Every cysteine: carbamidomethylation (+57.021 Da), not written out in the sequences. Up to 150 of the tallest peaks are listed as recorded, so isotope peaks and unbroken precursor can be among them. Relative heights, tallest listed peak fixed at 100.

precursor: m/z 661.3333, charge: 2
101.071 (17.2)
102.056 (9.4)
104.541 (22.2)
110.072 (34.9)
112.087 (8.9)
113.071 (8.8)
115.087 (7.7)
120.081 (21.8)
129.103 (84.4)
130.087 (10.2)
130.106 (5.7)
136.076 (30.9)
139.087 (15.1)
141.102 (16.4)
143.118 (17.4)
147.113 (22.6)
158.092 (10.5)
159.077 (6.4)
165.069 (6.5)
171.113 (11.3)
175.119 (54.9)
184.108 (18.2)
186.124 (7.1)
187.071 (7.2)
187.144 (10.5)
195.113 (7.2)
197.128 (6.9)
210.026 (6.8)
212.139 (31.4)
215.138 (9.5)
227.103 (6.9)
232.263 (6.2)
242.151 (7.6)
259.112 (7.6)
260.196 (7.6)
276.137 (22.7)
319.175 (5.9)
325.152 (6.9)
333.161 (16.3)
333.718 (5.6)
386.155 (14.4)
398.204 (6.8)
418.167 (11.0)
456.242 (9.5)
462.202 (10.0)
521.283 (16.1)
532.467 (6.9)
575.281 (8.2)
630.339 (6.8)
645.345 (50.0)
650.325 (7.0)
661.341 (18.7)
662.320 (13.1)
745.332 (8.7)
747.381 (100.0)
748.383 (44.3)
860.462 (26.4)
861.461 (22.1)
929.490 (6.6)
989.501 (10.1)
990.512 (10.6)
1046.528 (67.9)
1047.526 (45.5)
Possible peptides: {"M[Oxidation]KGELPEGFAAR": 0.99}
Modifications: oxidation on M1 | Formula: C57H92N16O18S | Calculated monoisotopic mass: 1320.6496 Da | Error: +1.8 ppm | Matched intensity: 49% | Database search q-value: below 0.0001 | Protein: Transketolase (tktA, A0A0H3LSS7) | Residues: 333-344 | Species: Bordetella bronchiseptica
Assigned peaks: Imm-E at 102.06, Imm-R-NH3 at 112.09, Imm-F at 120.08, y1-NH3 at 158.09, y1 at 175.12, b2-CH4SO at 212.14, b2-NH3 at 259.11, b2 at 276.14, b3 at 333.16, b4-CH4SO at 398.20, b4 at 462.20, y5 at 521.28, b5 at 575.28, y6 at 650.33, y7 at 747.38, y7 isotope at 748.38, y8 at 860.46, y8 isotope at 861.46, y9 at 989.50, y9 isotope at 990.51, y10 at 1046.53, y10 isotope at 1047.53

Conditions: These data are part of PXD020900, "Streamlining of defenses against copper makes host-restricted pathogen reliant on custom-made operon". The sample comes from Bordetella bronchiseptica. Experimental condition: material: cells; medium: Stainer-Scholte medium. Protein digestion was performed with trypsin. The mass spectrometer used for acquisition was Q Exactive.